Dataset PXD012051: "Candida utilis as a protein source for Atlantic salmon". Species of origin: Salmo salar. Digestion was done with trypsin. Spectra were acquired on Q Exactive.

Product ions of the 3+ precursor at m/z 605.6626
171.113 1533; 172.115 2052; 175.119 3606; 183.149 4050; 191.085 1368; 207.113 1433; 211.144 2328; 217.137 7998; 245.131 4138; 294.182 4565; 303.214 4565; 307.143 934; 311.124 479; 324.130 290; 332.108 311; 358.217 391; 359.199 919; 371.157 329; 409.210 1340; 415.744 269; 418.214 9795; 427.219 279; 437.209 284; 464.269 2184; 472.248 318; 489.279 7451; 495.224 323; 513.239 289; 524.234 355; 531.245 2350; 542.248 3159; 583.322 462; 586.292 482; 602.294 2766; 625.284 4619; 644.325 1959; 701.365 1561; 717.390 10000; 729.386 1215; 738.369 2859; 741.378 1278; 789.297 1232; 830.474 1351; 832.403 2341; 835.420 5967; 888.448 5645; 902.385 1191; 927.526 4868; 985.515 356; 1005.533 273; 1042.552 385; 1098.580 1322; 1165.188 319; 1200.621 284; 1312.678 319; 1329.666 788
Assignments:
- y(1), 175.119
- int(PL-CO), 183.149
- int(PL), 211.144
- a(2), 217.137
- b(2), 245.131
- y(2), 303.214
- b(3), 358.217
- y(6) 2+, 359.199
- int(GTDP), 371.157
- y(7) 2+, 415.744
- int(TDPL), 427.219
- y(8) 2+, 464.269
- y(4)-NH3, 472.248
- y(4), 489.279
- y(5)-H2O, 586.292
- y(6), 717.390
- y(13) 2+, 729.386
- y(7), 830.474
- b(8), 888.448
- y(8), 927.526
- y(9), 1042.552
- b(10), 1098.580
- y(11), 1200.621
- y(12), 1329.666
Assignment: MIIKEGTDPLLDGEKR
Estimated confidence: 99%
Monoisotopic mass: 1813.9608 Da; Species: Salmo salar; Measured neutral mass: 1813.966 Da